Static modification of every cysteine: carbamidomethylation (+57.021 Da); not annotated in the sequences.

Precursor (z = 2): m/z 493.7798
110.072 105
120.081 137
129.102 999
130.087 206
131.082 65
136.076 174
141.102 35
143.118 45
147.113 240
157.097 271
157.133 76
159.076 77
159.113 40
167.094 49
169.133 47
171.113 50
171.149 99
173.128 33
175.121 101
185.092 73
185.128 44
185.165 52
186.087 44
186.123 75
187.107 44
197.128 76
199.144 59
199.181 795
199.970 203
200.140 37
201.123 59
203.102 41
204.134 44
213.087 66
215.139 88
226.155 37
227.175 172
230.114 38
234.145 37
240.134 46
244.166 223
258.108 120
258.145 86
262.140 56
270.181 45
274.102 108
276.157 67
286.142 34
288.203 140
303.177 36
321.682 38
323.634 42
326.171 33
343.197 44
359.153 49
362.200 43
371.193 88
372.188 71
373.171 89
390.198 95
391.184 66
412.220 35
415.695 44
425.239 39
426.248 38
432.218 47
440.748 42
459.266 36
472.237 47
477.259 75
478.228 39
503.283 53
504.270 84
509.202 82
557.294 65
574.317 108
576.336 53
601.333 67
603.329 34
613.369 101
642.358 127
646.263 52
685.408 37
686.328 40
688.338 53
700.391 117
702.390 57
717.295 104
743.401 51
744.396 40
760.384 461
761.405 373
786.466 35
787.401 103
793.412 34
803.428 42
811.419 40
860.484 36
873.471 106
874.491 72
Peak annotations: 129.102 y1-18, 130.087 y1-17, 147.113 y1, 199.181 a2, 227.175 b2, 258.108 internal-GEA, 262.140 y2, 371.193 internal-IGEA, 372.188 y3-18, 373.171 y3-17, 390.198 y3, 503.283 y4, 557.294 y5-17, 574.317 y5, 686.328 y6-17, 760.384 y7, 873.471 y8
Suggested sequence: IIGEAIQDK, very high
Modifications: none; Formula: C43H75N11O15; Mass error: +0.6 ppm; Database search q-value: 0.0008; Protein match: NADP-dependent oxidoreductase domain-containing protein (GEV33_012277, A0A8J6H9C6); Organism: Tenebrio molitor

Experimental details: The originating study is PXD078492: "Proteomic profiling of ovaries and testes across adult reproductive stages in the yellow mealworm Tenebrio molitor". The sample is from Tenebrio molitor. Conditions of this sample: material: ovary; time: 1 days post-eclosion. Enzyme: trypsin. Instrument: Q Exactive HF (fragmentation by HCD).